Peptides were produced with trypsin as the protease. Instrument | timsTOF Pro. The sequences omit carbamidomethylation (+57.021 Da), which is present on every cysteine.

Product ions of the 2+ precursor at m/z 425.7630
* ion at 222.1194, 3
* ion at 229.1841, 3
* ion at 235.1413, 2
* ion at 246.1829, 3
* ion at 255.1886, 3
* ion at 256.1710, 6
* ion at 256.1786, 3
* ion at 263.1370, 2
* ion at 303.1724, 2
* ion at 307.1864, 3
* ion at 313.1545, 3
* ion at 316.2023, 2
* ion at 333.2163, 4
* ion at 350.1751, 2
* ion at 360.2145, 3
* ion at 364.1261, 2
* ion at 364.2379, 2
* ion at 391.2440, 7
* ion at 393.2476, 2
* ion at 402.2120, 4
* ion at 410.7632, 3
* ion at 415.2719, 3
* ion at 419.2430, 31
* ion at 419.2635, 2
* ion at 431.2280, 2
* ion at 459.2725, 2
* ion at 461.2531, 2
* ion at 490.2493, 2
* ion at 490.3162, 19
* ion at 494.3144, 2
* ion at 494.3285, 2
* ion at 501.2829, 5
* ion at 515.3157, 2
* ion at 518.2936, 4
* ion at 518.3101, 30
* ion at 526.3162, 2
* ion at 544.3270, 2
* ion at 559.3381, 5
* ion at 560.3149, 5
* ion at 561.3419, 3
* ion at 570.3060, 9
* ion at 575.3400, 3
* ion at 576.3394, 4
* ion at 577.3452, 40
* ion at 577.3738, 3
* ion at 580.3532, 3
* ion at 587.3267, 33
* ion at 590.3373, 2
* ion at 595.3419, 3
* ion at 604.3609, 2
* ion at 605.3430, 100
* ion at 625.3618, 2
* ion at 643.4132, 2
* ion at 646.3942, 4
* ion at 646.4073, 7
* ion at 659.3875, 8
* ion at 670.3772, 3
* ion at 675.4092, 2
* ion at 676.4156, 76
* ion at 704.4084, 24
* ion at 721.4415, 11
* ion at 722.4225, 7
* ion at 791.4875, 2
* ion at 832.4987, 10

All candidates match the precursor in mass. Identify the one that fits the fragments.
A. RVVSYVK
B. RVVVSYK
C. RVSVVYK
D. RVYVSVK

Choice D (RVYVSVK). The number of matched b and y ions is 6 for A, 3 for B, 3 for C and 9 for D.

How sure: strong
Marked peaks: 246.18 (y2+), 333.22 (y3+), 595.34 (y5+), 256.18 (b2+), 419.24 (b3+), 518.31 (b4+), 605.34 (b5+), 303.17 (b5++), 704.41 (b6+), 577.35 (y5-H2O+), 676.42 (y6-H2O+), 402.21 (b3-NH3+), 501.28 (b4-NH3+), 587.33 (b5-H2O+), 391.24 (a3+), 490.32 (a4+), 350.18 (int(YVS))